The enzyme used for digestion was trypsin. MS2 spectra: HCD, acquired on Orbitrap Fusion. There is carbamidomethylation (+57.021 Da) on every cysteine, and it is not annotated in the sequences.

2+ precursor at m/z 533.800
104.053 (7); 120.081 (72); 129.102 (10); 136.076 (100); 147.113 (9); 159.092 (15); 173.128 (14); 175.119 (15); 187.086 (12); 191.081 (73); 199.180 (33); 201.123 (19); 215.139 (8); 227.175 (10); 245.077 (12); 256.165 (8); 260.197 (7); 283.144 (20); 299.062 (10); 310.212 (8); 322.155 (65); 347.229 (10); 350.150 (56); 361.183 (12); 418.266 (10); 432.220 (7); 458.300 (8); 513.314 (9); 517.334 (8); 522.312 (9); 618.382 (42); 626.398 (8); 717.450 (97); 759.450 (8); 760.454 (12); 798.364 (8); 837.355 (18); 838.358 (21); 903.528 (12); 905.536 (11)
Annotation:
mz,ion
147.113,y1
260.197,y2
347.229,y3
418.266,y4
517.334,y5
618.382,y6
717.450,y7
903.528,y8
350.150,b2
129.102,y1-H2O
201.123,y4-NH3++
322.155,a2
136.076,imm. Y
159.092,imm. W
Shortlist:
1. YWVTVASLK | 99%
Mods: none | Molecular formula: C52H79N11O13 | Theoretical neutral mass: 1065.5859 Da | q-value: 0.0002 | Neutral mass: 1065.585 Da | Residues the ladder does not order: none